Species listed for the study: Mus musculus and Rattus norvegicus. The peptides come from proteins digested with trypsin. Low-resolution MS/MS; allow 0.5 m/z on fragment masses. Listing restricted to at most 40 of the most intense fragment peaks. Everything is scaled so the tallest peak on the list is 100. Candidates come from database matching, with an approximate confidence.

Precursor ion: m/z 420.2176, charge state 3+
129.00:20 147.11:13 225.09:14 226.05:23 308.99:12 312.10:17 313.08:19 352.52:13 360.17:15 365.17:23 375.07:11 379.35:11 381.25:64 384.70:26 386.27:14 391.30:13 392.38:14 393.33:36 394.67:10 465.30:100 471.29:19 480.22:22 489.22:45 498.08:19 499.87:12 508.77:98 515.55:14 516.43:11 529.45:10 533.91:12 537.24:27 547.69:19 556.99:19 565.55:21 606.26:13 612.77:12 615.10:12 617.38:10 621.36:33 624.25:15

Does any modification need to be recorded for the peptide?
No.

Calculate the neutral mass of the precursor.
Multiplying (m/z − 1.00728) by 3 gives a neutral mass of 1257.631 Da.

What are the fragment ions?
147.11 = y1 | 225.09 = b2-H2O | 226.05 = b2-NH3 | 312.10 = b3-H2O | 360.17 = y3 | 381.25 = y7++ | 465.30 = y9++ | 480.22 = b5-H2O | 489.22 = y4 | 508.77 = y10++ | 556.99 = b11++ or y11-H2O++ | 617.38 = y5

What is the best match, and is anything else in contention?
1) QNSPAGSKENVK (confidence 99%)

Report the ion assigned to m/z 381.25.
The ion at m/z 381.25 is y7++, corresponding to the last 7 residues (GSKENVK), charge 2+.

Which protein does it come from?
Ataxin-2 (Atxn2, O70305, Mus musculus), residues 725 to 736.